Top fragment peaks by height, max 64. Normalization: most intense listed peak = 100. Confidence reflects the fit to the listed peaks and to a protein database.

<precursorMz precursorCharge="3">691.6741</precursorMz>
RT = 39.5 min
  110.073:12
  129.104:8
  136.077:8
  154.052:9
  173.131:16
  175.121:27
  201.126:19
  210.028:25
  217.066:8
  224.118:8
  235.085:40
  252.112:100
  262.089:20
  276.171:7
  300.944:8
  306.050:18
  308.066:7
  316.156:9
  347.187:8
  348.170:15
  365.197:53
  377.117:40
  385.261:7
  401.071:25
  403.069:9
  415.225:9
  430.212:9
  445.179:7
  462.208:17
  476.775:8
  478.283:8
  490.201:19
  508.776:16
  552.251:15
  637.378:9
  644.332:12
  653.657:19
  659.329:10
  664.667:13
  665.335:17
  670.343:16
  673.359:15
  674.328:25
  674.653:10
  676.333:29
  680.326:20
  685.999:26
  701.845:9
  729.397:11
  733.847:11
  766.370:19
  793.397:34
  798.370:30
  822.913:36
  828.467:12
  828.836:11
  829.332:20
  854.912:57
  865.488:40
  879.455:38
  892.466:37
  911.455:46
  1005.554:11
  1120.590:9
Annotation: 175.121 -> y1 +R; 385.261 -> y3 +PL; 508.776 -> y9²⁺; 676.333 -> y12²⁺ +GYD; 733.847 -> y13²⁺ +D; 798.370 -> y14²⁺ +E; 854.912 -> y15²⁺ +I; 911.455 -> y16²⁺ +L; 653.657 -> y17³⁺ +H; 252.112 -> b2 +NH; 365.197 -> b3 +L; 478.283 -> b4 +I; 476.775 -> y9-CH4SO²⁺; 644.332 -> y12-CH4SO²⁺; 701.845 -> y13-CH4SO²⁺; 766.370 -> y14-CH4SO²⁺; 822.913 -> y15-CH4SO²⁺; 879.455 -> y16-CH4SO²⁺; 235.085 -> b2-NH3; 347.187 -> b3-H2O; 348.170 -> b3-NH3; 224.118 -> a2; 670.343 -> prec-CH4SO³⁺; 685.999 -> prec-NH3³⁺; 110.073 -> immonium H; 136.077 -> immonium Y
Putative peptide: NHLIEDGYDEAM(+15.99)GARPLR, fairly high, 90%
Mass error: +12.5 ppm; Intensity explained: 52%; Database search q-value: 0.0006; Neutral mass: 2072.000 Da

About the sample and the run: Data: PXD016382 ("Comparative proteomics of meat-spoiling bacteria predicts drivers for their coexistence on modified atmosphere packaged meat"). Proteolysis: trypsin. The peptide ions were fragmented by HCD; the mass spectrometer was Q Exactive HF-X.